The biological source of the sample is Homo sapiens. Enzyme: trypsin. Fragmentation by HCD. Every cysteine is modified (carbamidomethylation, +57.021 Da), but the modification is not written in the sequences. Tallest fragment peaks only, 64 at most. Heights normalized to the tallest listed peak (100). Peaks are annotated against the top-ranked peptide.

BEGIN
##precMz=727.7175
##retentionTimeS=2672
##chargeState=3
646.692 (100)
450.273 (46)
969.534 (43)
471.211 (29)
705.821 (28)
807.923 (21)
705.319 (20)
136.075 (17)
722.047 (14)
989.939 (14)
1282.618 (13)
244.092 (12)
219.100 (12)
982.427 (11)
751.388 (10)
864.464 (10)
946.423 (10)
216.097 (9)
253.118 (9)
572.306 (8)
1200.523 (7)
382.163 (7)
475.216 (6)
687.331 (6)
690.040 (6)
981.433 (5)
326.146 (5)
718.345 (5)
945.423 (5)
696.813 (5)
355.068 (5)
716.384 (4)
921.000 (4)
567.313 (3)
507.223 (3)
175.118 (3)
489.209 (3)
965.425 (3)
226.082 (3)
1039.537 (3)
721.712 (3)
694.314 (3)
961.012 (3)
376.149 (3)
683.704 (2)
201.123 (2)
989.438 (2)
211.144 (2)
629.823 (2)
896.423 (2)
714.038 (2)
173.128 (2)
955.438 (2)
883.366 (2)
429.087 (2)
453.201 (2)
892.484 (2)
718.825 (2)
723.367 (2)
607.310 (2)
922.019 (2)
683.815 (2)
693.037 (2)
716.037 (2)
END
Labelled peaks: 175.118 [y1 +R] | 450.273 [y7 2+] | 572.306 [y9 2+ +ED] | 629.823 [y10 2+ +D] | 687.331 [y11 2+ +D] | 751.388 [y12 2+ +K] | 807.923 [y13 2+ +I] | 864.464 [y14 2+ +I] | 921.000 [y15 2+ +L] | 969.534 [y16 2+ +P] | 646.692 [y16 3+] | 244.092 [b2 +NE] | 567.313 [b5 +PLI] | 1282.618 [b11] | 961.012 [y16-NH3 2+] | 226.082 [b2-H2O] | 216.097 [a2] | 721.712 [parent-H2O 3+] | 722.047 [parent-NH3 3+]
Candidate: NEPLIIKDDEDVRENIIR
Certainty: 99%
Molecular formula: C93H157N27O33
Monoisotopic mass: 2180.1437 Da
Precursor error: -6.0 ppm
Explained intensity: 54%
Backbone bonds with an ion: 10 of 17
Taxon: Homo sapiens
Order not fixed by the main ion series: N1-E2, E10-D11, V12-I17